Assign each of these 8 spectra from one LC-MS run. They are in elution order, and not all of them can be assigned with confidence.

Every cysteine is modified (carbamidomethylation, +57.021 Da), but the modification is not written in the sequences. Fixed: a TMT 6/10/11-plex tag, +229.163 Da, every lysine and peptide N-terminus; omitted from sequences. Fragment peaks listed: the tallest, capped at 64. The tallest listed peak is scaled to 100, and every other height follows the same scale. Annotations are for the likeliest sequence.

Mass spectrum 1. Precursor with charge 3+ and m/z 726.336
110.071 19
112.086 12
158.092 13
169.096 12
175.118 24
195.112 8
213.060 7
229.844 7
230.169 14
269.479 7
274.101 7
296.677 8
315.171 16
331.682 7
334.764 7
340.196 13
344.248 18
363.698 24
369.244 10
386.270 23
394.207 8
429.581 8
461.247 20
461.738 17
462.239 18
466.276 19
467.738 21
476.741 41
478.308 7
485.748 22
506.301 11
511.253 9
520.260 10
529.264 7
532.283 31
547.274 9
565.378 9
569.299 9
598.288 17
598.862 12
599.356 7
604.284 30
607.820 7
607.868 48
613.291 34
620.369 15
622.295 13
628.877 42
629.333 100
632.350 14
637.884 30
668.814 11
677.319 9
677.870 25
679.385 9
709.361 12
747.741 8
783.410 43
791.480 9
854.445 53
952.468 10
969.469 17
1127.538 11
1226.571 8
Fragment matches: {"175.118": "y1", "461.247": "y5", "532.283": "y6", "629.333": "y7", "315.171": "y7^2", "363.698": "y8^2", "783.410": "y9", "854.445": "y10", "969.469": "y11", "1127.538": "y13", "386.270": "b1", "158.092": "y1-NH3", "709.361": "y8-NH3", "506.301": "b2-NH3", "296.677": "b3-H3PO4^2", "679.385": "b4-H3PO4", "340.196": "b4-H3PO4^2", "952.468": "b7-H3PO4", "476.741": "b7-H3PO4^2", "520.260": "b8-H3PO4^2", "613.291": "b10-H3PO4^2", "677.319": "b12-H3PO4^2", "169.096": "internal PA", "195.112": "internal PP", "274.101": "internal TGD", "394.207": "internal PPAAG", "110.071": "Imm-H", "112.086": "Imm-R-NH3", "230.169": "whole tag"}
Potential peptides:
* RHS(ph)STGDSADAGPPAAGSAR (prob. 0.80)
* RHSS(ph)TGDSADAGPPAAGSAR (prob. 0.15)
The peaks do not settle the modification site.

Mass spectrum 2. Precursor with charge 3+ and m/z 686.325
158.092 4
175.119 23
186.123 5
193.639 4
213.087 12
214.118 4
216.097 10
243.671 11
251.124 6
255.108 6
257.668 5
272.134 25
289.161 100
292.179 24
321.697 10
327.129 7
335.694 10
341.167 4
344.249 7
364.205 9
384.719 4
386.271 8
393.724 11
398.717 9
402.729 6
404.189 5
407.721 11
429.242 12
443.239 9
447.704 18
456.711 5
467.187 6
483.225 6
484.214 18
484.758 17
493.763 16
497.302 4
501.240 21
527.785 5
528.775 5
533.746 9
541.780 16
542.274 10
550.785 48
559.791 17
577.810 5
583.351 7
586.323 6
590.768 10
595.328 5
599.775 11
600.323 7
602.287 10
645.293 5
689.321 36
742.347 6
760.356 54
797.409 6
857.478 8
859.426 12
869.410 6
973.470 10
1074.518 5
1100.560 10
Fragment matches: {"175.119": "y1", "289.161": "y2", "404.189": "y3", "501.240": "y4", "251.124": "y4^2", "602.287": "y5", "689.321": "y6", "760.356": "y7", "859.426": "y8", "973.470": "y9", "1074.518": "y10", "386.271": "b1", "193.639": "b1^2", "257.668": "b2^2", "341.167": "b3^2", "456.711": "b6^2", "599.775": "b9^2", "158.092": "y1-NH3", "272.134": "y2-NH3", "484.214": "y4-NH3", "742.347": "y7-H2O", "497.302": "b2-NH3", "583.351": "b3-H3PO4", "292.179": "b3-H3PO4^2", "335.694": "b4-H3PO4^2", "364.205": "b5-H3PO4^2", "407.721": "b6-H3PO4^2", "447.704": "b6-H2O^2", "443.239": "b7-H3PO4^2", "493.763": "b8-H3PO4^2", "533.746": "b8-H2O^2", "1100.560": "b9-H3PO4", "550.785": "b9-H3PO4^2", "590.768": "b9-H2O^2", "600.323": "b10-H3PO4^2", "186.123": "internal NV-CO", "213.087": "internal PD", "214.118": "internal NV", "216.097": "internal TN", "327.129": "internal PDN"}
Potential peptides:
* RQS(ph)SGSATNVASTPDNR (prob. 0.98)
Calculated mass: 2055.9538 Da | Order taken from the database: S4-S6

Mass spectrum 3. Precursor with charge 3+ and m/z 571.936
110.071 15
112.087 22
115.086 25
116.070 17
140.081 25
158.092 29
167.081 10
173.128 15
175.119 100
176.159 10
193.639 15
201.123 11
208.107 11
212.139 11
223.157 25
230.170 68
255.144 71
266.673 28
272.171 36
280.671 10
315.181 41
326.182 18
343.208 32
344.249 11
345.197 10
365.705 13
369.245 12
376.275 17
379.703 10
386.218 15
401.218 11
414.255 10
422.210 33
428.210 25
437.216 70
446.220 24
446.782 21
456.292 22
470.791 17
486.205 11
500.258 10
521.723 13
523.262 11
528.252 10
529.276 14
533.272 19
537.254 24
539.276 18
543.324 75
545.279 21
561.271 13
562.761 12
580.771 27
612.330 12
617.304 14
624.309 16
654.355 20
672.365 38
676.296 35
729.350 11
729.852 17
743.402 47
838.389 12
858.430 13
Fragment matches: {"175.119": "y1", "272.171": "y2", "343.208": "y3", "456.292": "y4", "543.324": "y5", "672.365": "y6", "743.402": "y7", "858.430": "y8", "193.639": "b1^2", "280.671": "b3^2", "486.205": "b6^2", "521.723": "b7^2", "158.092": "y1-NH3", "255.144": "y2-NH3", "326.182": "y3-NH3", "654.355": "y6-H2O", "315.181": "b4-H3PO4^2", "379.703": "b5-H3PO4^2", "437.216": "b6-H3PO4^2", "537.254": "b8-H3PO4^2", "580.771": "b9-H3PO4^2", "539.276": "precursor-H3PO4^3", "173.128": "internal SL-CO", "201.123": "internal SL", "112.087": "Imm-R-NH3", "230.170": "whole tag"}
Potential peptides:
* RSSS(ph)EDAESLAPR (prob. 0.95)
Calculated mass: 1712.7933 Da | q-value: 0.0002 | Order taken from the database: S4-E5

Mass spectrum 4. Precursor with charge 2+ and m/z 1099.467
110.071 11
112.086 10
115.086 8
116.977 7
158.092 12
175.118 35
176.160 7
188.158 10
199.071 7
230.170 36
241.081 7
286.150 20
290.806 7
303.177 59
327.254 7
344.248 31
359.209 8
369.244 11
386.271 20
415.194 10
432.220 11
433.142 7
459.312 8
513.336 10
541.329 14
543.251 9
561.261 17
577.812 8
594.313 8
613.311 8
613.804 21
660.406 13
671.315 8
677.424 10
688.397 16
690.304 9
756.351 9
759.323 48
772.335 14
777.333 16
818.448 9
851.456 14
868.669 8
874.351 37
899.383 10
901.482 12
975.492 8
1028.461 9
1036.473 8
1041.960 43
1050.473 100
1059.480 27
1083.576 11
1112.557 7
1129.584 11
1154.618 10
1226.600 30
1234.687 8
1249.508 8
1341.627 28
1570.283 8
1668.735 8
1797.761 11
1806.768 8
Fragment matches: {"175.118": "y1", "303.177": "y2", "432.220": "y3", "561.261": "y4", "690.304": "y5", "386.271": "b1", "1226.600": "b8", "613.804": "b8^2", "1341.627": "b9", "671.315": "b9^2", "158.092": "y1-NH3", "286.150": "y2-NH3", "415.194": "y3-NH3", "543.251": "y4-H2O", "759.323": "y6-H3PO4", "874.351": "y7-H3PO4", "541.329": "b3-NH3", "688.397": "b4-NH3", "851.456": "b5-NH3", "1668.735": "b12-H3PO4", "1797.761": "b13-H3PO4", "899.383": "b13-H3PO4^2", "1050.473": "precursor-H3PO4^2", "112.086": "Imm-R-NH3", "230.170": "whole tag"}
Potential peptides:
* RTAFYNEDDS(ph)EEEQR (prob. 0.99)
Calculated mass: 2196.9164 Da | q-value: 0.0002 | Order taken from the database: T2-D8

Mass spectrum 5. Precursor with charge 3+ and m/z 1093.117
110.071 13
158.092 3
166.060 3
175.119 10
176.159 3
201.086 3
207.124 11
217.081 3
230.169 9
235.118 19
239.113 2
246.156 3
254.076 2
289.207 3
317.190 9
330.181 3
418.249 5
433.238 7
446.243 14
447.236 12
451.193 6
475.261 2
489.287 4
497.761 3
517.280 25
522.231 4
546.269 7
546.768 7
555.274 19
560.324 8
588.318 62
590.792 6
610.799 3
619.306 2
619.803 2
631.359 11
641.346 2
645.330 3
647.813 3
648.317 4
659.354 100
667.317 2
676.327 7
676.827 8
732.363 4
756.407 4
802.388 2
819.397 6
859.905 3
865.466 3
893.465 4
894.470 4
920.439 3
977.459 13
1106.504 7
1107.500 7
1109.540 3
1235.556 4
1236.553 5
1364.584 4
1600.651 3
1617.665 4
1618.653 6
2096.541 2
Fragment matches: {"175.119": "y1", "246.156": "y2", "317.190": "y3", "645.330": "y6", "732.363": "y7", "819.397": "y8", "920.439": "y9", "977.459": "y10", "1106.504": "y11", "1235.556": "y12", "1364.584": "y13", "446.243": "b2", "517.280": "b3", "588.318": "b4", "659.354": "b5", "756.407": "b6", "893.465": "b7", "447.236": "b7^2", "497.761": "b8^2", "1109.540": "b9", "555.274": "b9^2", "590.792": "b10^2", "619.306": "b11^2", "647.813": "b12^2", "676.327": "b13^2", "158.092": "y1-NH3", "641.346": "b5-H2O", "546.269": "b9-H2O^2", "667.317": "b13-H2O^2", "289.207": "a1", "418.249": "a2", "489.287": "a3", "560.324": "a4", "631.359": "a5", "865.466": "a7", "201.086": "internal EA", "207.124": "internal PH-CO", "217.081": "internal TD", "235.118": "internal PH", "239.113": "internal HT", "451.193": "internal PHTD", "522.231": "internal PHTDA", "110.071": "Imm-H", "230.169": "whole tag", "546.768": "b9-H2O^2 iso1", "619.803": "b11^2 iso1", "648.317": "b12^2 iso1", "676.827": "b13^2 iso1", "894.470": "b7 iso1", "1107.500": "y11 iso1", "1236.553": "y12 iso1"}
Potential peptides:
* SEAAAPHTDAGGGLS(ph)S(ph)DEEEGTSSQAEAAR (prob. 0.98)
Calculated mass: 3276.3296 Da | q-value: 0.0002 | Order taken from the database: S1-E2, L14-D17, Q25-E27

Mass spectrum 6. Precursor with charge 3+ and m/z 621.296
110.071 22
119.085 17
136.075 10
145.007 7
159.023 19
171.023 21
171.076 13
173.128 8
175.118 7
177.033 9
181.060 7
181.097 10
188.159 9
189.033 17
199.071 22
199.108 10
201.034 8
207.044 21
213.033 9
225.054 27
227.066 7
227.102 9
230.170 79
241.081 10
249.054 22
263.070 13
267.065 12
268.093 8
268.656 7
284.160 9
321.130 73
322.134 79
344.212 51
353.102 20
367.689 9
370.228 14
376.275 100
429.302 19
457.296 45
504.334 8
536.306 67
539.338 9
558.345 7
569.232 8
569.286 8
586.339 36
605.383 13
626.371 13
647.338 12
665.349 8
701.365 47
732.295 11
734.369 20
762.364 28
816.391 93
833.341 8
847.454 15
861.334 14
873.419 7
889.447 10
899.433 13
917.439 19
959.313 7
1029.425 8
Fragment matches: {"376.275": "y1", "536.306": "y2", "268.656": "y2^2", "665.349": "y3", "344.212": "b1", "457.296": "b2", "586.339": "b3", "701.365": "b4", "816.391": "b5", "917.439": "b6", "647.338": "y3-H2O", "734.369": "y4-H3PO4", "367.689": "y4-H3PO4^2", "847.454": "y5-H3PO4", "899.433": "b6-H2O", "429.302": "a2", "558.345": "a3", "889.447": "a6", "230.170": "whole tag"}
Potential peptides:
* NLEDDTLS(ph)ECK (prob. 0.99)
Calculated mass: 1860.8582 Da | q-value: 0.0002 | Order taken from the database: L7-S8

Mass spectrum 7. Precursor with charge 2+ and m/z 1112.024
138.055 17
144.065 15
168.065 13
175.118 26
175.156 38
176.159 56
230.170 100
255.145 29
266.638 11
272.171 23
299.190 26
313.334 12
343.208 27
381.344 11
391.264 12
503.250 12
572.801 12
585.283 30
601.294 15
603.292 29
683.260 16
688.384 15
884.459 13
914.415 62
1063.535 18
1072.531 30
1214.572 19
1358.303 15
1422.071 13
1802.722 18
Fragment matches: {"175.118": "y1", "272.171": "y2", "343.208": "y3", "601.294": "y5", "914.415": "y8", "683.260": "b5", "255.145": "y2-NH3", "585.283": "b5-H3PO4", "230.170": "whole tag"}
Potential peptides:
* S(ph)GGGDLTLGLEPSEEEAPR (prob. 0.90)
Calculated mass: 2222.0307 Da | Order taken from the database: S1-D5, L6-E11, P12-E14

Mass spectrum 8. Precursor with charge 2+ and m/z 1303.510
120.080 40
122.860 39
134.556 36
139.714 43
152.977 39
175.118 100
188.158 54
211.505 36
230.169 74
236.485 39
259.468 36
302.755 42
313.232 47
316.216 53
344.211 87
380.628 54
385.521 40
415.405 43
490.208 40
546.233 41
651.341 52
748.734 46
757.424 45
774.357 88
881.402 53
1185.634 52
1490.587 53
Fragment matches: {"175.118": "y1", "651.341": "y5", "881.402": "y7", "344.211": "b1", "774.357": "b4", "1490.587": "y12-H3PO4", "316.216": "a1", "120.080": "Imm-F", "230.169": "whole tag"}
Potential peptides:
* NWEDEDFYDS(ph)DDDTFLDR (prob. 0.75)
* NWEDEDFY(ph)DSDDDTFLDR (prob. 0.15)
The peaks do not settle the modification site.

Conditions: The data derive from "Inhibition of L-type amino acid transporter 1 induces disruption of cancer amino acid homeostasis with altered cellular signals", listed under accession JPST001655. Taxon: Homo sapiens. Phosphoproteomics of three human biliary tract cancer cell lines treated briefly with the LAT1 inhibitor JPH203 versus untreated controls. Cells were treated for 15 or 30 minutes to find immediate phosphorylation signaling changes. Sample conditions: material: biliary tract cancer cells; strain: KKU-100; time: 30 min; extract: Fe(III)-IMAC phosphopeptide enrichment. Enzyme used for proteolysis: trypsin. The data come from Q Exactive.